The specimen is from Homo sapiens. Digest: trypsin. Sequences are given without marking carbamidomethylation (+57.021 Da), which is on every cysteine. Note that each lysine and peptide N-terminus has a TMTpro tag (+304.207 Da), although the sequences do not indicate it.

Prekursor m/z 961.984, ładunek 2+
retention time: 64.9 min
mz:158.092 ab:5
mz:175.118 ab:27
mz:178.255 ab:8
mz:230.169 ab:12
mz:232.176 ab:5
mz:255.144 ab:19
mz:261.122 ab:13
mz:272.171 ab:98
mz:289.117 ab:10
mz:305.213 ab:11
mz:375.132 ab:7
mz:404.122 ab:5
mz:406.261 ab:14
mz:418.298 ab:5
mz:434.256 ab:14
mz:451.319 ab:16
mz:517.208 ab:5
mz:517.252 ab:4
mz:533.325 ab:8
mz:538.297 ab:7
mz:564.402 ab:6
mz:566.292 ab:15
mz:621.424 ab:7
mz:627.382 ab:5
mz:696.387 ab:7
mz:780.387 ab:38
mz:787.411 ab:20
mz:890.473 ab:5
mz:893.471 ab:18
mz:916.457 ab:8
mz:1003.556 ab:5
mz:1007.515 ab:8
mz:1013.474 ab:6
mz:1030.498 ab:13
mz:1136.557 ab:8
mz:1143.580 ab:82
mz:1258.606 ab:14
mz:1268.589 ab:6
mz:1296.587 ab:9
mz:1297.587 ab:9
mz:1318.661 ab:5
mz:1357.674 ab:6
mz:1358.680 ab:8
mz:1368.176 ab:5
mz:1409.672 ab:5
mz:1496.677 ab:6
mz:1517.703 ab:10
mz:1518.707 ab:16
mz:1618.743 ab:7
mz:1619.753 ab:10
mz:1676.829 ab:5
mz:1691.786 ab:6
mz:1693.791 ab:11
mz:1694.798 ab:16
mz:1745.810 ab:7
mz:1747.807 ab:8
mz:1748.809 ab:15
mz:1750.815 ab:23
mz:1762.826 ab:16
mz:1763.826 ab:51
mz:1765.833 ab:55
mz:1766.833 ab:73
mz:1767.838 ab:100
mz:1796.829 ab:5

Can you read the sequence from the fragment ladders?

From precursor m/z 961.984 and charge 2+, the neutral mass comes to 1921.953 Da.

In the y series, reading runs from the C-terminus and begins at water plus a proton (19.018):
y1 175.118: +156.100 = R
y2 272.171: +97.053 = P
y? 627.382: +355.211 = an unresolved gap
y? 787.411: +160.029 = C(+57.02)
y? 916.457: +129.046 = E
y? 1030.498: +114.041 = N
y? 1143.580: +113.082 = L/I
y? 1258.606: +115.026 = D
y? 1357.674: +99.068 = V
y? 1517.703: +160.029 = C(+57.02)
Whole peptide (MH+) minus the last y ion: 405.26 = T with the terminal +304.21

Starting from a proton (1.007), the b series reads from the N-terminus:
b1 406.261: +405.254 = T with the terminal +304.21
b2 566.292: +160.031 = C(+57.02)
b4 780.387: +214.095 = a gap consistent with D + V
b5 893.471: +113.084 = L/I
b6 1007.515: +114.044 = N
b7 1136.557: +129.042 = E
b8 1296.587: +160.030 = C(+57.02)
b9 1409.672: +113.085 = L/I

From b 1409.672, y 272.171 and the neutral mass: 242.13 = a gap consistent with E + L/I

What the steps support is TCVDLNECL[242.13]PR; they leave the rest open. Each L may be isoleucine.

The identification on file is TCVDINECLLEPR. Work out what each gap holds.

LE accounts for the 242.13 gap (calc. 242.127).
The peptide's calculated mass is 1921.956 Da.

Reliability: 99%
Peak assignments:
mz,ion
158.092,y1-17
175.118,y1
255.144,y2-17
272.171,y2
305.213,tag ion
375.132,CVD internal
404.122,NEC internal
406.261,b1
517.208,INEC internal
538.297,a2
566.292,b2
627.382,y5
780.387,b4
787.411,y6
893.471,b5
916.457,y7
1007.515,b6
1013.474,y8-17
1030.498,y8
1136.557,b7
1143.580,y9
1258.606,y10
1268.589,a8
1296.587,b8
1297.587,b8 M+1
1357.674,y11
1358.680,y11 M+1
1409.672,b9
1517.703,y12
1518.707,y12 M+1